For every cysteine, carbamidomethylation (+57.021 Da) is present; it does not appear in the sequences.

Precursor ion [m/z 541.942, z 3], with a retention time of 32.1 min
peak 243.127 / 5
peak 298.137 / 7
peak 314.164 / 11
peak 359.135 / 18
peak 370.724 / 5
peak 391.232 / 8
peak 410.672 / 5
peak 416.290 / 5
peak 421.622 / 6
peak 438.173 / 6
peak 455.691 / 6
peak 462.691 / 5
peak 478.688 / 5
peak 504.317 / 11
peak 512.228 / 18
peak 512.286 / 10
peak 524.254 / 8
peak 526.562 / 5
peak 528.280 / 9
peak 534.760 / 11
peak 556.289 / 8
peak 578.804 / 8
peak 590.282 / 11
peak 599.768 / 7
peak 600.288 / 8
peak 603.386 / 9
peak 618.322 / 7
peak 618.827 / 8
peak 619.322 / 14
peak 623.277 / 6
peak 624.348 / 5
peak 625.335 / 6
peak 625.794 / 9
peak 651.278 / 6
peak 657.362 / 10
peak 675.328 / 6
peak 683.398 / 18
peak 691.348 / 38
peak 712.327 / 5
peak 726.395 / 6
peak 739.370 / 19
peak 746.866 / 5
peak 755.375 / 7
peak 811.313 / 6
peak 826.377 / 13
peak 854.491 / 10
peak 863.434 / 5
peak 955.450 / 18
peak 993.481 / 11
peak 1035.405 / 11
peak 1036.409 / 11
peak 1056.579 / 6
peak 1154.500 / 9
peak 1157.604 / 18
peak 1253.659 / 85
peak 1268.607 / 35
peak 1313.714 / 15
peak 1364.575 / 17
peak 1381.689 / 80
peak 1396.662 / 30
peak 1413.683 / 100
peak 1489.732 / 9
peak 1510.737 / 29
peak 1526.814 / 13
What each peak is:
ion	m/z
y5	624.348
y6 +D	739.370
y8 +SE	955.450
y9(2+) +I	534.760
y11 +AE	1268.607
y12 +I	1381.689
y12(2+)	691.348
y13 +E	1510.737
b5	556.289
y10-H2O(2+)	590.282
y11-H2O(2+)	625.794
y13-H2O(2+)	746.866
Best hit: IEIAEISEDKTYGR
Confidence in the match: 0.99
Theoretical neutral mass: 1622.8152 Da | Share of listed intensity explained: 29% | Bonds covered: 7 of 13 | Observed mass: 1622.804 Da | Order taken from the database: A4-E5, S7-E8, K10-R14
Apparently also in the isolation window: LVCPTSNNHVLMLK (3+), giving y4 504.317, y5 603.386, y7 854.491, y11 1253.659, y12 1413.683

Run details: Proteins were digested with trypsin.